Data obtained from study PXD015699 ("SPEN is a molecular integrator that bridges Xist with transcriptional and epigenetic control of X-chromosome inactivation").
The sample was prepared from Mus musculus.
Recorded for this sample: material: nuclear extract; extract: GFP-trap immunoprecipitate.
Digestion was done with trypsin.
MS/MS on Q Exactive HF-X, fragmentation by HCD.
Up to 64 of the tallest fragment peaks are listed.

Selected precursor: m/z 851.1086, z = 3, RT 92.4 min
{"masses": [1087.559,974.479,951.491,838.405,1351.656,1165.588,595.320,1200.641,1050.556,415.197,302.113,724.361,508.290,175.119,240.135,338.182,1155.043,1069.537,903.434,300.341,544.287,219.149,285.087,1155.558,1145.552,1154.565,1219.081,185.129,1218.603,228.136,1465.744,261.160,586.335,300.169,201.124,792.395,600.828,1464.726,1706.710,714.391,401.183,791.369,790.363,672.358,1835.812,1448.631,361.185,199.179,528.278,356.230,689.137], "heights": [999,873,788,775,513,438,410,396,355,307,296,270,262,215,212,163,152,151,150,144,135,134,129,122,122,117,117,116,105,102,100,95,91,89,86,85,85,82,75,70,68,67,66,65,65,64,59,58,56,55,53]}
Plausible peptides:
  LASGSKDTDVIIWDVINESGLYR (99%)
Formula: C113H179N29O38
Calculated monoisotopic mass: 2550.2966 Da
Source protein: WD repeat-containing protein 3 (Wdr3, Q8BHB4)
Observed mass: 2550.304 Da
Order not shown by the fragments: L1-A2, S3-V10, G20-L21
Peaks accounted for: y1+ = 175.119; y2+ = 338.182; y4+ = 508.290; y5+ = 595.320; y6+ = 724.361; y7+ = 838.405; y8+ = 951.491; y9+ = 1050.556; y10+ = 1165.588; y11+ = 1351.656; b2+ = 185.129; b10+ = 974.479; b11+ = 1087.559; b11++ = 544.287; b12+ = 1200.641; b12++ = 600.828; b15-NH3++ = 792.395; internal-IN = 228.136; internal-IW = 300.169; internal-WD = 302.113; internal-WDV = 401.183; internal-IWD = 415.197; internal-IIWD = 528.278